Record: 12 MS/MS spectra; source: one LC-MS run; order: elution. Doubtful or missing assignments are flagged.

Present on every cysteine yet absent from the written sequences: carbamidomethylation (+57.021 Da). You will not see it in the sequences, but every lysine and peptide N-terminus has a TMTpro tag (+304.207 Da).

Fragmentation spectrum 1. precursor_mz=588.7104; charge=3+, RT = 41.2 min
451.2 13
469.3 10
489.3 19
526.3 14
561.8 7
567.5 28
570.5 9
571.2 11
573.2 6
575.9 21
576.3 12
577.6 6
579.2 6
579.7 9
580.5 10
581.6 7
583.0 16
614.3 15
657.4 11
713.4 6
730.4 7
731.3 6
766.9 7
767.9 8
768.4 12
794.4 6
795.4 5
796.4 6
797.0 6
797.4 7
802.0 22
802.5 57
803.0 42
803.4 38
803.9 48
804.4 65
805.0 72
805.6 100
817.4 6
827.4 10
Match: SKINVYK, 90%
Modifications: only the fixed ones | Calculated monoisotopic mass: 1763.1127 Da | Error: -1.9 ppm | Protein: Nucleolar protein 16 (NOP16, Q9Y3C1)
Identified fragments:
y1 +K: 451.2
y2 +Y: 614.3
y3 +V: 713.4
y4 +N: 827.4
b3++ +SKI: 469.3
b4++ +N: 526.3
b5++ +V: 575.9
b6++ +Y: 657.4
a2: 796.4
p-H2O+++: 583.0

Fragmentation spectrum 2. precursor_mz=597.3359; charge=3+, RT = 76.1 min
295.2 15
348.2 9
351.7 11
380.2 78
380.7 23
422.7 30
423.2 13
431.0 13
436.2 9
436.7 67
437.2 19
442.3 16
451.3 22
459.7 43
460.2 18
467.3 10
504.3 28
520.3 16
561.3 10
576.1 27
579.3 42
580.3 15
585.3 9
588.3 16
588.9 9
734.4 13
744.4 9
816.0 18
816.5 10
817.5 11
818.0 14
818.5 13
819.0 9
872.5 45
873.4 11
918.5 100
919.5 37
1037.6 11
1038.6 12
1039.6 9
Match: HM(+15.99)LGLPSTLFTPR, 99%
Modifications: oxidation on M2 | Calculated monoisotopic mass: 1788.9881 Da | Error: -1.3 ppm | Protein: Dual specificity mitogen-activated protein kinase kinase 7 (MAP2K7, O14733)
Identified fragments:
y4: 520.3
y6 +TL: 734.4
y8 +PS: 918.5
y8++: 459.7
b1 +H: 442.3
b2++ +M(+15.99): 295.2
b3++ +L: 351.7
b4++ +G: 380.2
b5 +L: 872.5
b5++: 436.7
b8++ +PST: 579.3
b7-H2O: 1038.6
a2: 561.3
b5 M+1: 873.4
y8 M+1: 919.5
b7-H2O M+1: 1039.6

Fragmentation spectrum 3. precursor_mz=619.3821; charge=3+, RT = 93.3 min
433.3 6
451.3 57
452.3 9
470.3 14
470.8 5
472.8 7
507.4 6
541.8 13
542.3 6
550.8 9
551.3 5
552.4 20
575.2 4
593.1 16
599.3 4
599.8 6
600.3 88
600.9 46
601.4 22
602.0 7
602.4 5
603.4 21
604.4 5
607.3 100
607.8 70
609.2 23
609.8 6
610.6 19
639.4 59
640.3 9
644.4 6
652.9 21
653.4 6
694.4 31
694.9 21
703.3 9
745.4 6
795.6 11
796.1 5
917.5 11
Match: LVINLSSSVSTK, 90%
Modifications: only the fixed ones | Calculated monoisotopic mass: 1855.1276 Da | Error: -1.7 ppm | Protein: Rapamycin-insensitive companion of mTOR (RICTOR, Q6R327)
Identified fragments:
y1 +K: 451.3
y2 +T: 552.4
y3 +S: 639.4
b6++: 472.8
b9++ +SSV: 609.2
b10++ +S: 652.9
b11++ +T: 703.3
y1-H2O: 433.3
b7-H2O++: 507.4
b8-H2O++: 550.8
b9-H2O++: 600.3
b11-H2O++: 694.4
y1 M+1: 452.3
y3 M+1: 640.3

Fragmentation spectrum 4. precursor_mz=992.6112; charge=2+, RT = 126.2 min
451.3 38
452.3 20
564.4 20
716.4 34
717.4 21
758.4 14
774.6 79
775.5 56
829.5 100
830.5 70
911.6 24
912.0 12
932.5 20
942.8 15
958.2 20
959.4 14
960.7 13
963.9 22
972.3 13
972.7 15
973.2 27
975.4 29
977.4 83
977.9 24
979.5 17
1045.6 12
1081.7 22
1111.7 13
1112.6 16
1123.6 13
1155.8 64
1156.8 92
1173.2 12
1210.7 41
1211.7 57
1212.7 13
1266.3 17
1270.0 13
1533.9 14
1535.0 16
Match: FTYLPANVPIIK, 99%
Modifications: only the fixed ones | Calculated monoisotopic mass: 1983.2054 Da | Error: +1.2 ppm | Protein: Nuclear factor of activated T-cells, cytoplasmic 1 (NFATC1, O95644)
Identified fragments:
y1 +K: 451.3
y2 +I: 564.4
y4 +PI: 774.6
y8: 1155.8
b1 +F: 452.3
b3 +TY: 716.4
b4 +L: 829.5
b7 +PAN: 1111.7
b8 +V: 1210.7
b11 +PII: 1533.9
b6-H2O: 979.5
b11 M+1: 1535.0

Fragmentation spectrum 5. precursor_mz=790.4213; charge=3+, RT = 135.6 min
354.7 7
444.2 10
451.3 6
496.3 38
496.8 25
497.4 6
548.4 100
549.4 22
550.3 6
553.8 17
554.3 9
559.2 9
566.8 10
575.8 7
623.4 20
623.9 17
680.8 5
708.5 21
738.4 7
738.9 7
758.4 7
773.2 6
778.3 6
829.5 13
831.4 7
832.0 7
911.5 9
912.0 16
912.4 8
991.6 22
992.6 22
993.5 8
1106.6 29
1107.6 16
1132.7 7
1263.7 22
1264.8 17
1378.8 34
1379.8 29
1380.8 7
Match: LTFYYGTIDPWCPK, 99%
Modifications: only the fixed ones | Calculated monoisotopic mass: 2368.2423 Da | Error: -0.1 ppm | Protein: Lipid droplet-associated hydrolase (LDAH, Q9H6V9)
Identified fragments:
y1 +K: 451.3
y2 +P: 548.4
y3 +C: 708.5
y3++: 354.7
y5 +PW: 991.6
y5++: 496.3
y6 +D: 1106.6
y6++: 553.8
b4: 829.5
b7++ +YGT: 575.8
b8 +I: 1263.7
b9 +D: 1378.8
b10++ +P: 738.4
b11++ +W: 831.4
b12++ +C: 911.5
b7-H2O: 1132.7
b7-H2O++: 566.8
b8-H2O++: 623.4
y2 M+1: 549.4
y6 M+1: 1107.6
b8 M+1: 1264.8
b9 M+1: 1379.8

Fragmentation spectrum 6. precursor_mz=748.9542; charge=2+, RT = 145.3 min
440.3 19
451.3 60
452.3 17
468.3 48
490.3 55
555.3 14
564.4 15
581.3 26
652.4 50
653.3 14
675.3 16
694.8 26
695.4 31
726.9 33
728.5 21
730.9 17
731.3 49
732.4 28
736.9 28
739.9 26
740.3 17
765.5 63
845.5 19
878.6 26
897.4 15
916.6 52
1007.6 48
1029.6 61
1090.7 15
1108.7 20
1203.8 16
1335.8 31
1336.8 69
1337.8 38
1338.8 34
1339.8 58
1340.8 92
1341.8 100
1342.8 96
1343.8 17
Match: YLALLETLTR, 99%
Modifications: only the fixed ones | Calculated monoisotopic mass: 1495.8935 Da | Error: +0.3 ppm | Protein: Solute carrier family 12 member 9 (SLC12A9, Q9BXP2)
Identified fragments:
y4: 490.3
y6 +LE: 732.4
y7 +L: 845.5
y8 +A: 916.6
y9 +L: 1029.6
b1 +Y: 468.3
b2 +L: 581.3
b3 +A: 652.4
b4 +L: 765.5
b5 +L: 878.6
b6 +E: 1007.6
b7 +T: 1108.7
b2-NH3: 564.4
b7-H2O: 1090.7
b8-H2O: 1203.8
a1: 440.3
p-H2O++: 739.9
b3 M+1: 653.3

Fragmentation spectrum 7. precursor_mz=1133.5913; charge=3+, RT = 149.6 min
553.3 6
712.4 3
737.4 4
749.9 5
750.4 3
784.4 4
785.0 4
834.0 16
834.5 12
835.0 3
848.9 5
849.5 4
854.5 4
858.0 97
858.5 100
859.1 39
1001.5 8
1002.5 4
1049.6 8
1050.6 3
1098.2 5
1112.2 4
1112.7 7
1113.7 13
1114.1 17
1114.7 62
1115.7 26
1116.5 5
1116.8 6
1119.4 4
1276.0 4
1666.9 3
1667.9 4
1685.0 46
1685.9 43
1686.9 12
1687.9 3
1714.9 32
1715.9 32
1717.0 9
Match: YLSWFLPTEGSVPPPLSSSPGGTSPSPPPR, 90%
Modifications: only the fixed ones | Calculated monoisotopic mass: 3397.7519 Da | Error: +0.1 ppm | Protein: Sphingomyelin phosphodiesterase 4 (SMPD4, Q9NXE4)
Identified fragments:
y5: 553.3
y7 +SP: 737.4
y11: 1049.6
y15++: 712.4
y18 +PPP: 1714.9
y18++: 858.0
b4: 854.5
b5 +F: 1001.5
b6 +L: 1114.7
b10++: 749.9
b12 +SV: 1685.0
y18-H2O++: 848.9
b12-H2O: 1666.9
b12-NH3: 1667.9
b12-H2O++: 834.0
b5 M+1: 1002.5
y11 M+1: 1050.6
b6 M+1: 1115.7
b12 M+1: 1685.9
y18 M+1: 1715.9

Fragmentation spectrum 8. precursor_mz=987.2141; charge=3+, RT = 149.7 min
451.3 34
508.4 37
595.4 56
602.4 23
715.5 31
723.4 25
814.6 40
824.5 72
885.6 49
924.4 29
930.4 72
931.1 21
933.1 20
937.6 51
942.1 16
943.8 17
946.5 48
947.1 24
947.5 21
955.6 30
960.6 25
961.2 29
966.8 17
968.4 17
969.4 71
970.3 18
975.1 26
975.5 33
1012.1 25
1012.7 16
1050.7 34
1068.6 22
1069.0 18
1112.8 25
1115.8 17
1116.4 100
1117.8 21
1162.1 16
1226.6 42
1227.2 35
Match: ALIIVAVQCGCDGTFLLTQSGK, 99%
Modifications: only the fixed ones | Calculated monoisotopic mass: 2958.6168 Da | Error: +1.2 ppm | Protein: Serine/threonine-protein kinase Nek9 (NEK9, Q8TD19)
Identified fragments:
y1 +K: 451.3
y2 +G: 508.4
y3 +S: 595.4
y4 +Q: 723.4
y5 +T: 824.5
y6 +L: 937.6
y7 +L: 1050.7
y14++: 924.4
b3 +ALI: 602.4
b4 +I: 715.5
b5 +V: 814.6
b6 +A: 885.6
b8 +VQ: 1112.8
b15++: 955.6
b16++ +L: 1012.1
b17++ +L: 1068.6
b20++ +TQS: 1226.6
b7-H2O: 966.8
b15-H2O++: 946.5

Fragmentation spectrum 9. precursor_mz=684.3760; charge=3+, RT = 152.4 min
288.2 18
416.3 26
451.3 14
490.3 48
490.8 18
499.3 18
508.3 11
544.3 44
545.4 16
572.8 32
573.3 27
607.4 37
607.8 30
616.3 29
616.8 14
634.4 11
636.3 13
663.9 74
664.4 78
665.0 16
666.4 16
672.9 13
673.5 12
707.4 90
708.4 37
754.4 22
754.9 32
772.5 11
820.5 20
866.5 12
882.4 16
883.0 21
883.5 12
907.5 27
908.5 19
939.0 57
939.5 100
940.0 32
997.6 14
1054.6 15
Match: SEIYSLFSLYQQIR, 99%
Modifications: only the fixed ones | Calculated monoisotopic mass: 2050.1060 Da | Error: +0.1 ppm | Protein: TPR and ankyrin repeat-containing protein 1 (TRANK1, O15050)
Identified fragments:
y2 +IR: 288.2
y3 +Q: 416.3
y4 +Q: 544.3
y5 +Y: 707.4
y6 +L: 820.5
y7 +S: 907.5
y8 +F: 1054.6
b3 +SEI: 634.4
b6 +YSL: 997.6
b7++ +F: 572.8
b8++ +S: 616.8
b9++ +L: 672.9
b10++ +Y: 754.9
b12++ +QQ: 883.0
b13++ +I: 939.0
b5-H2O: 866.5
b8-H2O++: 607.4
b9-H2O++: 663.9
y4 M+1: 545.4
y5 M+1: 708.4
y7 M+1: 908.5

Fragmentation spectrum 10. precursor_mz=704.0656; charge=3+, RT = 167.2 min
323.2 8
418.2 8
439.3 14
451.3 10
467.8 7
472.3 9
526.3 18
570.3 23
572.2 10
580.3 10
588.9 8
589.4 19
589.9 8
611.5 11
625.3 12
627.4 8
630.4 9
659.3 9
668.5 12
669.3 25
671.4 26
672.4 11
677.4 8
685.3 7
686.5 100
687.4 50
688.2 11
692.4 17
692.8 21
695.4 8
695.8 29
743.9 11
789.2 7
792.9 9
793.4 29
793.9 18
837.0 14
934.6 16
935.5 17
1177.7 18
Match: WSSVAVPLDLLVSTYR, 90%
Modifications: only the fixed ones | Calculated monoisotopic mass: 2109.1795 Da | Error: -2.1 ppm | Protein: GRB2-associated and regulator of MAPK protein 1 (GAREM1, Q9H706)
Identified fragments:
y3 +TYR: 439.3
y4 +S: 526.3
y5 +V: 625.3
y10++: 588.9
b5++: 418.2
b6 +V: 934.6
b6++: 467.8
b9++ +PLD: 630.4
b10++ +L: 686.5
b12++ +LV: 793.4
b13++ +S: 837.0

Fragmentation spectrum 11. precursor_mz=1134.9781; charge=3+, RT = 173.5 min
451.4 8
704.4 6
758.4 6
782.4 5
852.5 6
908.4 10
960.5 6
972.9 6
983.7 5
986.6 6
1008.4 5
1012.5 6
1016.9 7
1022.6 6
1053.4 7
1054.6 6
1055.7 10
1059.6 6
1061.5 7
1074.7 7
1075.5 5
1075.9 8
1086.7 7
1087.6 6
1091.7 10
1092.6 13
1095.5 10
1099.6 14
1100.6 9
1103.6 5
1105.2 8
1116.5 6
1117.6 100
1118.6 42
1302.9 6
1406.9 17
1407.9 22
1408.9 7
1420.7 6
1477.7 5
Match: LTPELTPFVLFTGFEPVQVQQYIK, 60%
Identified fragments:
y1 +K: 451.4
y5: 983.7
y9: 1406.9
b9: 1302.9
y16-H2O++: 1091.7

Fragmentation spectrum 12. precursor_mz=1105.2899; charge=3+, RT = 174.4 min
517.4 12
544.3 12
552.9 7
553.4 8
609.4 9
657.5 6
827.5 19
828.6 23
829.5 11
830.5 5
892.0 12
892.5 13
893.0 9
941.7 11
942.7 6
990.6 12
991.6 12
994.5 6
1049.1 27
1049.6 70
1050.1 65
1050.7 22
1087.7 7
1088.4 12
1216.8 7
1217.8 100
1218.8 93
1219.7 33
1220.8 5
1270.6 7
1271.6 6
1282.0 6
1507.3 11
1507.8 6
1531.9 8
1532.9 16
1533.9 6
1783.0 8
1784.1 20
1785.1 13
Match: IVPVDIYIPGCPPTAEALLYGILQLQR, 90%
Modifications: only the fixed ones | Calculated monoisotopic mass: 3312.8480 Da | Error: -0.1 ppm | Protein: NADH dehydrogenase [ubiquinone] iron-sulfur protein 7, mitochondrial (NDUFS7, O75251)
Identified fragments:
y4: 544.3
y5 +L: 657.5
y7 +GI: 827.5
y8 +Y: 990.6
y10 +LL: 1216.8
y16: 1783.0
y16++: 892.0
y19++ +PGC: 1049.1
b2 +IV: 517.4
b5 +PVD: 828.6
b6 +I: 941.7
b8 +YI: 1217.8
b11 +PGC: 1531.9
y18-H2O++: 991.6
b7-NH3: 1087.7
b5 M+1: 829.5
b6 M+1: 942.7
b8 M+1: 1218.8

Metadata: Material from Homo sapiens was analysed. Sample conditions: strain: Ramos; material: cells; extract: streptavidin enrichment of probe-labelled proteins (protein-directed ABPP); method: TMT multiplex, MS3, Orbitrap; multiplexed conditions: DMSO or competitors FWG-1A, FWG-1B, FWG-2A, FWG-2B (50 µM, 3 h) followed by alkyne probes FWG-3A, FWG-3B, FWG-4A, FWG-4B (10 µM, 1 h); fraction: 01. The protease here was trypsin. Fragmentation by CID. Fragment masses are of low resolution, good to about 0.5 m/z.